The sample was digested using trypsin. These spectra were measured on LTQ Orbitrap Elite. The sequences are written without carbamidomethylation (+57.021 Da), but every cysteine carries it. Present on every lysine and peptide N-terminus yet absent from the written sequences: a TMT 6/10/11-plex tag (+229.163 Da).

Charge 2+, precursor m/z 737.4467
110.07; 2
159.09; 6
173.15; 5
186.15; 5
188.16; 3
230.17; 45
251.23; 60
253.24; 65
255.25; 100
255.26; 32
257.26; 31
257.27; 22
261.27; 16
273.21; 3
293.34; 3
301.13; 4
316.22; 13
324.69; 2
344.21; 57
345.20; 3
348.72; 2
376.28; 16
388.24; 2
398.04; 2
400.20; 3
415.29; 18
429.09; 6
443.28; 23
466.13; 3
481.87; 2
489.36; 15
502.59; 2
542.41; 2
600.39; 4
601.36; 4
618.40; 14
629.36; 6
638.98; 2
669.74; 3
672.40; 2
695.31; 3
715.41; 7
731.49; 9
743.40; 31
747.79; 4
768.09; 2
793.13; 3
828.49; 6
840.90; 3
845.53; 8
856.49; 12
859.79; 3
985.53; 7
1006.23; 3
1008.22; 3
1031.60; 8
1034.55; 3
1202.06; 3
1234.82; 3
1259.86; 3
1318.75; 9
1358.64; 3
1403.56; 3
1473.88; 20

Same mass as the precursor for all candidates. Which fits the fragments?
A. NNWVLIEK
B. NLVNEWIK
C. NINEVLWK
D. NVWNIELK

D fits best. Per candidate, the matched b and y ions number 6 for A, 4 for B, 2 for C and 12 for D.

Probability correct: 99%
Matched peaks:
b1: 344.21
cleaved tag: 230.17
b4: 743.40
b2: 443.28
parent: 1473.88
a2: 415.29
y1: 376.28
y2: 489.36
y3: 618.40
a1: 316.22
b5: 856.49
y4: 731.49
y5: 845.53
y6: 1031.60
b6: 985.53
a4: 715.41
b3: 629.36
imm(W): 159.09
a5: 828.49
a3: 601.36
y3-H2O: 600.39
internal VWN: 400.20